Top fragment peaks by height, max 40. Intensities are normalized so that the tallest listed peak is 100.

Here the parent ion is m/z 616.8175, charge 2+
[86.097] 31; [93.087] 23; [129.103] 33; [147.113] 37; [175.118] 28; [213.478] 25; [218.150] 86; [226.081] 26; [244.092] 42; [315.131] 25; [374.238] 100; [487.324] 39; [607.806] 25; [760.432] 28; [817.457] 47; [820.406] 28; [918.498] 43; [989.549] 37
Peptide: QDATGSWIGVAK - 0.99
Mods: none | Precursor error: +0.6 ppm | Explained intensity: 85% | Bond coverage: 8 of 11 | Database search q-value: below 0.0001 | Order not fixed by the main ion series: Q1-D2, S6-W7, G9-V10
Fragment matches:
[86.097] 31 (imm(L/I)); [93.087] 23 (?); [129.103] 33 (y1-18); [147.113] 37 (y1); [175.118] 28 (?); [213.478] 25 (?); [218.150] 86 (y2); [226.081] 26 (b2-18); [244.092] 42 (b2); [315.131] 25 (b3); [374.238] 100 (y4); [487.324] 39 (y5); [607.806] 25 (parent-18^2); [760.432] 28 (y7); [817.457] 47 (y8); [820.406] 28 (?); [918.498] 43 (y9); [989.549] 37 (y10)

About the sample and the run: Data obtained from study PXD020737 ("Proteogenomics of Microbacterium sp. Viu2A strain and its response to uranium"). The biological material was derived from Microbacterium sp. Sample details: strain: Viu2A. The enzyme used for digestion was trypsin. Data acquired on Q Exactive HF.